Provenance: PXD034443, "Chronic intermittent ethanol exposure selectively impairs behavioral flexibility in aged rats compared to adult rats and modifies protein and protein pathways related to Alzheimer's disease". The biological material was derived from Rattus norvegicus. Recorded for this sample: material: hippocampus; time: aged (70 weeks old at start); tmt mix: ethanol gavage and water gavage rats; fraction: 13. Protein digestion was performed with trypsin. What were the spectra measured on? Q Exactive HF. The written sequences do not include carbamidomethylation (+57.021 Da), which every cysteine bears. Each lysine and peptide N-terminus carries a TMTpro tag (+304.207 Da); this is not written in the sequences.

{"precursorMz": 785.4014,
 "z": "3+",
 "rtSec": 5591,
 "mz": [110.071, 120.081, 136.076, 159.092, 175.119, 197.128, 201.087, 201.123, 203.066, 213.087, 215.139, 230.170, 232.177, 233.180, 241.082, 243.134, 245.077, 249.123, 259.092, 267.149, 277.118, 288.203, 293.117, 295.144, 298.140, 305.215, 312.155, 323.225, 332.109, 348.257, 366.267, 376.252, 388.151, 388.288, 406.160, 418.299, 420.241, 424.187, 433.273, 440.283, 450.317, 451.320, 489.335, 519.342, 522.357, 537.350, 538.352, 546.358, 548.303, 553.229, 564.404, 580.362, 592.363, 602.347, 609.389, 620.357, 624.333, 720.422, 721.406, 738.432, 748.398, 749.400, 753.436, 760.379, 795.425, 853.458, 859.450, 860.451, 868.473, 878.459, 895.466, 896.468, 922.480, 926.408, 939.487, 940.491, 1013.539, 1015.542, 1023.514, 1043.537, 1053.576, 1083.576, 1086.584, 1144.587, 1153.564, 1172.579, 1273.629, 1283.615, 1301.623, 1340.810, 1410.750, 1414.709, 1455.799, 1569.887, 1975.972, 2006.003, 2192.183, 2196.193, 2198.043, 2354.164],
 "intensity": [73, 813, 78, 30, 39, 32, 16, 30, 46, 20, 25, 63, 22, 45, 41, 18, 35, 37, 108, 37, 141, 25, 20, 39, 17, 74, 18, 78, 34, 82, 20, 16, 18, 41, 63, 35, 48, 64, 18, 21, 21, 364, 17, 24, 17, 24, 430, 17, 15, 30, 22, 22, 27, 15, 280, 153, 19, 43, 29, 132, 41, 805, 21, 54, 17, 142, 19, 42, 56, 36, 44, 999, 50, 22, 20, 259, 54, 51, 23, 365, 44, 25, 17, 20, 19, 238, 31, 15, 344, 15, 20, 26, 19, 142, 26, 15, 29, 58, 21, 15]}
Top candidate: N[Deamidated]SIEFFEEISDEASK, 99%
Modifications: deamidation on N1 | Monoisotopic mass: 2353.1822 Da | Share of listed intensity explained: 79% | Precursor neutral mass: 2353.182 Da
Fragment annotation:
y1	451.320
y2	538.352
y3	609.389
y4	738.432
y5	853.458
y6	940.491
y7	1053.576
b1	420.241
b3	620.357
b4	749.400
b5	896.468
b6	1043.537
b7	1172.579
b8	1301.623
b9	1414.709
y4-H2O	720.422
y4-NH3	721.406
y6-H2O	922.480
b3-H2O	602.347
b5-H2O	878.459
b8-H2O	1283.615
a3	592.363
a5	868.473
a6	1015.542
a7	1144.587
a8	1273.629
int(EA)	201.087
int(SI)	201.123
int(SD)	203.066
int(IE-CO)	215.139
int(EE-H2O)	241.082
int(IE)	243.134
int(DE)	245.077
int(EF-CO)	249.123
int(EE)	259.092
int(FF-CO)	267.149
int(EF)	277.118
int(FF)	295.144
int(SDE)	332.109
int(FEE-H2O)	388.151
int(FEE)	406.160
int(EFF)	424.187
int(EFFE)	553.229
immonium F	120.081
whole tag	305.215